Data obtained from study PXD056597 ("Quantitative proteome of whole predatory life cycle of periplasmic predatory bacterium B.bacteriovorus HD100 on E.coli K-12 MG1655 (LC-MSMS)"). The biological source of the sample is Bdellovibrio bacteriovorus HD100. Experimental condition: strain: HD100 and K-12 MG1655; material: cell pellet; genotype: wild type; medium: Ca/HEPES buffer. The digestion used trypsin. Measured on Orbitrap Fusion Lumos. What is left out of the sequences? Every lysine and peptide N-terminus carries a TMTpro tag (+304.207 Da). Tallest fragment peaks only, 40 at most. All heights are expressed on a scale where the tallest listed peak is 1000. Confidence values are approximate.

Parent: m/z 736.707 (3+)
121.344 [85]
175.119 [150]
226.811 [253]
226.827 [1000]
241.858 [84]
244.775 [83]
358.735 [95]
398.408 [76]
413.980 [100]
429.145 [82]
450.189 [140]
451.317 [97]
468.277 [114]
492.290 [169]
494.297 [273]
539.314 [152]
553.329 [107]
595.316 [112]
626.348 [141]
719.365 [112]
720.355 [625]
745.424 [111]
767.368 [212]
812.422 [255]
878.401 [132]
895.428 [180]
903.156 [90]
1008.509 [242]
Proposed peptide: YASWMGSILQGDLGYSR
P(correct): 0.99
Lower-ranked matches: -
Modified residues: only the fixed ones
Elemental formula: C93[13C]7H151N23[15N]2O29S
Theoretical neutral mass: 2207.1006 Da
Share of listed intensity explained: 32%
Cleavages seen: 9 of 16
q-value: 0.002
Protein match: Dipeptide transport system permease protein DppB (appB, Q6ML30)
Residues: 67-83
Fragment assignments:
121.344 [85] <n/a>
175.119 [150] <y1>
226.811 [253] <n/a>
226.827 [1000] <n/a>
241.858 [84] <n/a>
244.775 [83] <n/a>
358.735 [95] <n/a>
398.408 [76] <n/a>
413.980 [100] <n/a>
429.145 [82] <n/a>
450.189 [140] <n/a>
451.317 [97] <n/a>
468.277 [114] <b1>
492.290 [169] <n/a>
494.297 [273] <n/a>
539.314 [152] <b2>
553.329 [107] <n/a>
595.316 [112] <y5>
626.348 [141] <b3>
719.365 [112] <n/a>
720.355 [625] <n/a>
745.424 [111] <n/a>
767.368 [212] <y7>
812.422 [255] <b4>
878.401 [132] <y8-17>
895.428 [180] <y8>
903.156 [90] <n/a>
1008.509 [242] <y9>